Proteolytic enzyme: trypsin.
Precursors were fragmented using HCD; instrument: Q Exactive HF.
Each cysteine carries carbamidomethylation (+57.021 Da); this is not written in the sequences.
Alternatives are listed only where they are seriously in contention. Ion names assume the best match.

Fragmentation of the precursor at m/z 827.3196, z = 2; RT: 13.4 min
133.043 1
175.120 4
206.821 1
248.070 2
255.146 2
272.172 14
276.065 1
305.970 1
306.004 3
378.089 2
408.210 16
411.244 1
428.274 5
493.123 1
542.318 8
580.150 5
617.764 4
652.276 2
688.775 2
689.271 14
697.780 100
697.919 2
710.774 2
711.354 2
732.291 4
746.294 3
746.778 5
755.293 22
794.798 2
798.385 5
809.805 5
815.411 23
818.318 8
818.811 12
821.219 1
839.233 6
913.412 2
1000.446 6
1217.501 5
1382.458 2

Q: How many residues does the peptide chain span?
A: Peptide length = 15 residues.

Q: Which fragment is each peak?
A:
y1 +R: 175.120
y2 +P: 272.172
y3 +R: 428.274
y4 +N: 542.318
y7 +SGE: 815.411
y7(2+): 408.210
y11(2+): 617.764
y12(2+) +C: 697.780
y13(2+) +N[Deamidated]: 755.293
b8: 839.233
b13: 1382.458
y2-17: 255.146
y3-17: 411.244
y6-17: 711.354
y7-17: 798.385
y8-17: 913.412
y9-17: 1000.446
y11-17: 1217.501
y12-18(2+): 688.775
y12-17(2+): 689.271
y13-18(2+): 746.294
y13-17(2+): 746.778
b8-18: 821.219
p-18(2+): 818.318
p-17(2+): 818.811
int(CS): 248.070
int(N[Deamidated]C): 276.065
int(CGC): 378.089
imm C(cam): 133.043

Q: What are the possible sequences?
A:
* GSN[Deamidated]CGCSDSGENRPR: confident, 99%

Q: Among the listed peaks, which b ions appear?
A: b8 and b13.

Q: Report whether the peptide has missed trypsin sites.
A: No missed sites.

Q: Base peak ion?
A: The ion y12(2+) accounts for m/z 697.780: the last 12 residues (CGCSDSGENRPR), charge 2+.